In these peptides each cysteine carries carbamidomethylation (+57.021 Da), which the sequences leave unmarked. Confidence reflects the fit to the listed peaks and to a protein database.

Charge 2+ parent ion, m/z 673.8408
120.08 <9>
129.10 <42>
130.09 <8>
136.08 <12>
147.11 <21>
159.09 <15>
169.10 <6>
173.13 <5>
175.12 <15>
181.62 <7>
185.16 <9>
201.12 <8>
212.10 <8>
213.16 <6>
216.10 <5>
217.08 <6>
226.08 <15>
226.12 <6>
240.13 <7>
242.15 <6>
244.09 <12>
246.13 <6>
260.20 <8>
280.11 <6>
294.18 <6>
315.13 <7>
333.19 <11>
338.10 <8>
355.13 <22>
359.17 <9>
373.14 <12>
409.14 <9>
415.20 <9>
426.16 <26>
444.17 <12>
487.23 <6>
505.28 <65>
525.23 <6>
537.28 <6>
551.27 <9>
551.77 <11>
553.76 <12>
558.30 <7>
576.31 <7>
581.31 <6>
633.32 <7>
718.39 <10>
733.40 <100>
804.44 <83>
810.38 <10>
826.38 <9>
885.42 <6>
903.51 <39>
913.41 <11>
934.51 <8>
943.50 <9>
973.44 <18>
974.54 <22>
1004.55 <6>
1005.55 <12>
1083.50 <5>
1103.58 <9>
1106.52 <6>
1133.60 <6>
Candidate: ENEAVAPVFTNR
Certainty: 0.99
Mods: none
Precursor error: +3.3 ppm
Backbone bonds with an ion: 7 of 11
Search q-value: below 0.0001
Observed mass: 1345.667 Da
Annotated peaks: 120.08 is Imm-F; 169.10 is int. AP; 175.12 is y1+; 216.10 is a2+; 226.08 is b2-H2O+; 242.15 is int. AVA; 244.09 is b2+; 315.13 is int. NEA; 355.13 is b3-H2O+; 373.14 is b3+; 426.16 is b4-H2O+; 444.17 is b4+; 525.23 is b5-H2O+; 537.28 is y4+; 733.40 is y6+; 804.44 is y7+; 903.51 is y8+; 974.54 is y9+; 1103.58 is y10+

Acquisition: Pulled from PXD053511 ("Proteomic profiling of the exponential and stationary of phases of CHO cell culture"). The biological material was derived from Cricetulus griseus. A non-antibody-producing CHO-K1GS cell line was grown in shake flasks to compare the proteome of exponential and stationary growth phases. Cells were harvested at 96 h (exponential, n = 4 flasks) and at 168 h (stationary, n = 4 flasks) after seeding. Conditions of this sample: strain: CHO-K1GS (non-antibody producing); material: cell pellet; medium: CD FortiCHO with 4 mM L-glutamine; treatment: cycloheximide before harvest; dose: 100 µg/ml for 5 min; time: 96 h (exponential phase). The peptides result from digestion with trypsin. The mass spectrometer used was Orbitrap Eclipse, with HCD as the fragmentation method.